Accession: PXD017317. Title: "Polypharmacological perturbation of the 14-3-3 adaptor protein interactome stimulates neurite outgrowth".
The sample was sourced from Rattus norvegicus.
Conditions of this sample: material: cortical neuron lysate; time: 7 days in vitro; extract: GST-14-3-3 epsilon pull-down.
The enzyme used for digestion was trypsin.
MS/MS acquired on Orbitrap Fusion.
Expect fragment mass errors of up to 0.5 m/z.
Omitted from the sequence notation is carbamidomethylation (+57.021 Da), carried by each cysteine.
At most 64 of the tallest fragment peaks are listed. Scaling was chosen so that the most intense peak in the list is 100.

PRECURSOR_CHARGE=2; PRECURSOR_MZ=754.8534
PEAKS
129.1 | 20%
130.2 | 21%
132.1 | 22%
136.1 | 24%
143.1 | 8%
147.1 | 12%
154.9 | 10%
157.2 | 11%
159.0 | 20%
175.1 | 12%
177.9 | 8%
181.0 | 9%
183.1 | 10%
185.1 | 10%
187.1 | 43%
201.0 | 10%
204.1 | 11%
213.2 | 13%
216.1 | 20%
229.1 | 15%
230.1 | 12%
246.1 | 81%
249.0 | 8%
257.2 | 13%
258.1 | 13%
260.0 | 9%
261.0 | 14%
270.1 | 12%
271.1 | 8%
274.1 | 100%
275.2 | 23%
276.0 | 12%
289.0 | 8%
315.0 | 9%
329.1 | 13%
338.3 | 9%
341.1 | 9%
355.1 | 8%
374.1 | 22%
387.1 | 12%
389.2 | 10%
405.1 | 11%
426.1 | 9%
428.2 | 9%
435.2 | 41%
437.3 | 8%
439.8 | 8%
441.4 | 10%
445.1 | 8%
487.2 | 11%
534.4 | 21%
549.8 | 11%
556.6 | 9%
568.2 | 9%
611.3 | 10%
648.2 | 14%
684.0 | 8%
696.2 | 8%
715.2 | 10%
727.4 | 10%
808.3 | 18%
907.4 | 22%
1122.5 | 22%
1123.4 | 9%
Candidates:
  SWLSQVCNVCQK 0.99
Modified residues: only the fixed ones
Elemental formula: C63H101N19O20S2
Monoisotopic mass: 1507.6912 Da
Precursor error: +0.7 ppm
Bonds covered: 9 of 11
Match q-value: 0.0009
Protein match: Kinase suppressor of ras 1 (Ksr1, A0A8I6AAT0)
Protein positions: 342-353
Precursor neutral mass: 1507.692 Da
Residues whose order the peaks leave open: S1-W2, S4-Q5
Fragment matches: 129.1 [y1-H2O+], 147.1 [y1+], 159.0 [Imm-W], 246.1 [a2+], 257.2 [y2-H2O+], 258.1 [y2-NH3+], 274.1 [b2+], 275.2 [y2+], 387.1 [b3+], 435.2 [y3+], 534.4 [y4+], 648.2 [y5+], 808.3 [y6+], 907.4 [y7+], 1122.5 [y9+], 1123.4 [y9+ iso1]